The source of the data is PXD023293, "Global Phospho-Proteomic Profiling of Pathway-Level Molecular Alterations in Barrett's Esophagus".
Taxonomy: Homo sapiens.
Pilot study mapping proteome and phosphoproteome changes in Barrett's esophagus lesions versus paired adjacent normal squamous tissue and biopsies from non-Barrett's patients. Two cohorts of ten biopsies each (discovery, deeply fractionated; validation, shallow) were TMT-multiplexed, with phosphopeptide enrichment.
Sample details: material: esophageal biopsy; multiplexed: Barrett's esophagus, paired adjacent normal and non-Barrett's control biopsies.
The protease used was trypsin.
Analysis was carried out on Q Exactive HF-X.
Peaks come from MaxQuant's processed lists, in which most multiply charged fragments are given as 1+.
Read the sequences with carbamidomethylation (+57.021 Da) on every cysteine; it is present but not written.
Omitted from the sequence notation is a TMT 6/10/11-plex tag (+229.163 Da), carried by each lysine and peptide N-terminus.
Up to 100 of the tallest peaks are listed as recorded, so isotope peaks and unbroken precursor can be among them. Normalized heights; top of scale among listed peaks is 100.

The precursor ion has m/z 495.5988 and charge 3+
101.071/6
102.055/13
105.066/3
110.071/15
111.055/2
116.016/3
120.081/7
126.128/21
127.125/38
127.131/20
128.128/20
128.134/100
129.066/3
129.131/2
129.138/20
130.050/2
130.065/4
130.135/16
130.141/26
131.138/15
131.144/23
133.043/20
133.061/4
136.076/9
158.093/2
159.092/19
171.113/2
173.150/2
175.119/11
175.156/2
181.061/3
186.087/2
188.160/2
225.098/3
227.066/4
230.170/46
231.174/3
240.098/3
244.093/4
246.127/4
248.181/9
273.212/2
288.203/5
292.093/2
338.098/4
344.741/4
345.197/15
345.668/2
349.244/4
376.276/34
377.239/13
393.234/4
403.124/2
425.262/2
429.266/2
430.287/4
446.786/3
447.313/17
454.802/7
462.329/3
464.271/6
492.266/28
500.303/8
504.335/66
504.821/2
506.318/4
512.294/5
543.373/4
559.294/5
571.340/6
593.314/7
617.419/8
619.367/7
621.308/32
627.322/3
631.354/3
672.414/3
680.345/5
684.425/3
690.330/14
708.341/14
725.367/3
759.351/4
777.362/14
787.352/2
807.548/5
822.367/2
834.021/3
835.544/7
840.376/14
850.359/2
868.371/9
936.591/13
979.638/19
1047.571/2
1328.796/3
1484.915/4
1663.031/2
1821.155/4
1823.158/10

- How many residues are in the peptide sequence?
  Residue count: 9.

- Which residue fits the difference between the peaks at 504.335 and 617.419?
  The peaks are 113.084 apart, matching leucine or isoleucine (L/I) with residue mass 113.084.

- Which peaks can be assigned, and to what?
  y1 at 376.276, y2 at 447.313, y3 at 504.335, y4 at 617.419, b1 at 345.197, b2 at 492.266, b3 at 621.308, b4 at 708.341, b5 at 868.371, y2-17 at 430.287, b4-18 at 690.330, b5-18 at 850.359, a2 at 464.271, a3 at 593.314, a4 at 680.345, a5 at 840.376, immonium E at 102.055, immonium F at 120.081, immonium C(cam) at 133.043, cleaved tag at 230.170, reporter ion at 126.128, reporter ion at 127.125, reporter ion at 127.131, reporter ion at 128.128, reporter ion at 128.134, reporter ion at 129.131, reporter ion at 129.138, reporter ion at 130.135, reporter ion at 130.141, reporter ion at 131.138, reporter ion at 131.144, cleaved tag iso1 at 231.174

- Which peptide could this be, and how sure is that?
  * DFESCLGAK (99%)

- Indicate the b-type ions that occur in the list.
  b1, b2, b3, b4 and b5.

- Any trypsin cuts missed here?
  None were missed.

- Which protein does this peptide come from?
  Cytoplasmic aconitate hydratase (ACO1, P21399), residues 388 to 396.

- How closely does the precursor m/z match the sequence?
  The error is -0.1 ppm relative to the theoretical m/z of 495.5988.